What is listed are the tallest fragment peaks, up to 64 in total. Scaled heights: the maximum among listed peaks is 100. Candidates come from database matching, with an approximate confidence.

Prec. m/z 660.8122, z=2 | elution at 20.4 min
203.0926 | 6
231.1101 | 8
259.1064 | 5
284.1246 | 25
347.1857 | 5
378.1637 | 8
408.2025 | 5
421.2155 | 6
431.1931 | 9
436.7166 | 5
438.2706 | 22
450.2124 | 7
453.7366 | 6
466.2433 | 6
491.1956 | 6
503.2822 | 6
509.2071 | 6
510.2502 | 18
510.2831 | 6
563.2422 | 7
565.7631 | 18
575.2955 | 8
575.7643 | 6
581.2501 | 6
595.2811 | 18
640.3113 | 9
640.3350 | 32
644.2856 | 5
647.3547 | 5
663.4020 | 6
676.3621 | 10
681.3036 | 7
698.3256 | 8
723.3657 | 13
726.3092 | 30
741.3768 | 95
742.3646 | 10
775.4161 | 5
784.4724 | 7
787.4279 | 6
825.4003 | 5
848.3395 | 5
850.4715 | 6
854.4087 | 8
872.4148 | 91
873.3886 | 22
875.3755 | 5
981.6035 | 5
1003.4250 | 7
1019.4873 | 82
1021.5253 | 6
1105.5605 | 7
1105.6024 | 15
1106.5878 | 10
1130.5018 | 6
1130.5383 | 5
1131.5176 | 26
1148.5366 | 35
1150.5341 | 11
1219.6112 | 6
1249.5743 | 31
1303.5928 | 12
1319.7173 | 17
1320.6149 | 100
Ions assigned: 438.27 (y3), 640.34 (y5), 741.38 (y6), 872.41 (y7), 436.72 (y7++), 1019.49 (y8), 510.25 (y8++), 1148.54 (y9), 1249.57 (y10), 681.30 (b6), 723.37 (y6-H2O), 854.41 (y7-H2O), 1130.50 (y9-H2O), 1131.52 (y9-NH3), 565.76 (y9-H2O++), 284.12 (b3-H2O), 431.19 (b4-H2O), 1320.61 (parent), 509.21 (int TEFM)
Matches:
#1 ATEFMTSDKYK (0.99)
PTMs: none | Calculated mass: 1319.6068 Da | Precursor mass error: +2.3 ppm | Share of listed intensity explained: 63% | Bond coverage: 7 of 10 | Neutral mass: 1319.610 Da

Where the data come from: The material is from Adineta vaga. Sample conditions: material: whole animal soluble protein extract. Peptides were produced with trypsin as the protease. The mass spectrometer used for acquisition was timsTOF Pro.